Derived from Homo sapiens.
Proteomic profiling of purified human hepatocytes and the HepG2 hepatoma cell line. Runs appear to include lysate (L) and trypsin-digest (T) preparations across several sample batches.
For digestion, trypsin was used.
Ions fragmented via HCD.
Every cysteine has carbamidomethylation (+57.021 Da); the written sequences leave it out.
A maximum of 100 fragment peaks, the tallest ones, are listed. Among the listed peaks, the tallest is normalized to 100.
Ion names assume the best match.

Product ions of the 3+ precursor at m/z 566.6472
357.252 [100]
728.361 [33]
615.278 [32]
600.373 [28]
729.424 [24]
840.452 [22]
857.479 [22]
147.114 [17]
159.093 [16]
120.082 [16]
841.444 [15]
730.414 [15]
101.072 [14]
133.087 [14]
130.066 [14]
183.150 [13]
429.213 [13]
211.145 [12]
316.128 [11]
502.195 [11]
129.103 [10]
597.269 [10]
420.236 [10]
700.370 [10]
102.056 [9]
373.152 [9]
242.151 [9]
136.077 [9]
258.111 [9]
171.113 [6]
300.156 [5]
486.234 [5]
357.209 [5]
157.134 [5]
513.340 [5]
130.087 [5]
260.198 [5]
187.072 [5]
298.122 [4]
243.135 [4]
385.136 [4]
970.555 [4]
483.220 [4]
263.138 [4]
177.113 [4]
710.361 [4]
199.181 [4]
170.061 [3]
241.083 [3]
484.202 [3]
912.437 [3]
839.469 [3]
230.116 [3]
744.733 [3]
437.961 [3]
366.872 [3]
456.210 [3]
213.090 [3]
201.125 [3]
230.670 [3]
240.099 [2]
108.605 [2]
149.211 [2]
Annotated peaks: 101.072 imm. Q; 102.056 imm. E; 129.103 y1-H2O; 130.087 y1-NH3; 147.114 y1; 159.093 imm. W; 171.113 b2; 183.150 PL-CO internal; 187.072 GE internal; 211.145 PL internal; 230.116 QE-CO internal; 240.099 QE-H2O internal; 242.151 IQ internal; 243.135 EL internal; 258.111 QE internal; 260.198 y2; 298.122 EW-H2O internal; 300.156 b3; 316.128 EW internal; 357.252 y3; 373.152 GEW internal; 420.236 y8-H2O 2+; 429.213 WEL internal; 486.234 b4; 502.195 GEWE internal; 513.340 y5; 597.269 b5-H2O; 600.373 y6; 615.278 b5; 700.370 a6; 710.361 b6-H2O; 728.361 b6; 729.424 y7; 839.469 y8-H2O; 840.452 y8-NH3; 841.444 b7; 857.479 y8; 970.555 y9
Ranked matches:
1. IGEWELIQESGVPLK 99%
Modifications: none; Chemical formula: C78H124N18O24; Theoretical neutral mass: 1696.9036 Da; Matched intensity: 80%; From protein: Ubiquitin carboxyl-terminal hydrolase 5 (USP5, P45974); Residues: 304-318; Protein's organism: Homo sapiens; Order not shown by the fragments: I1-G2, G11-V12